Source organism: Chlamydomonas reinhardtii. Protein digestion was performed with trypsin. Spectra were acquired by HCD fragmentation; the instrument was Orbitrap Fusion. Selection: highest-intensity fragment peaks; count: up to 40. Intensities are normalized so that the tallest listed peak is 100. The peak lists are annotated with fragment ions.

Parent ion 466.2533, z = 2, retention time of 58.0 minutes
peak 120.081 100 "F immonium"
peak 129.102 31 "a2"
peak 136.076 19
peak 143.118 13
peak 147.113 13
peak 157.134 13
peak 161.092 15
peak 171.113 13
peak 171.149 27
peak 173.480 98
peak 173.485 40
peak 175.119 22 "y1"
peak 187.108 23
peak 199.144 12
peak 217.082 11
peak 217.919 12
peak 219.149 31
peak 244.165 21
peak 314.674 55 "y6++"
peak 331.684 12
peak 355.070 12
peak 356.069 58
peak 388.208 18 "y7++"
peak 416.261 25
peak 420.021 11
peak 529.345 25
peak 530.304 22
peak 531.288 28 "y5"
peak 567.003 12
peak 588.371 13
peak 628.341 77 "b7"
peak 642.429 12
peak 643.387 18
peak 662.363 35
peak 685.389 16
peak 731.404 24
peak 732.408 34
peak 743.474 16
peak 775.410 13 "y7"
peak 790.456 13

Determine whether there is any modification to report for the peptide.
Negative.

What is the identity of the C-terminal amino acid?
It is arginine (R).

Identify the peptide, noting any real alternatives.
GVFPGAVER (0.99)

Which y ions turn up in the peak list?
y1, y5, y6 and y7.

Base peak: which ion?
m/z 120.081 corresponds to F immonium, i.e. the immonium ion of phenylalanine.

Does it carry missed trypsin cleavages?
Zero.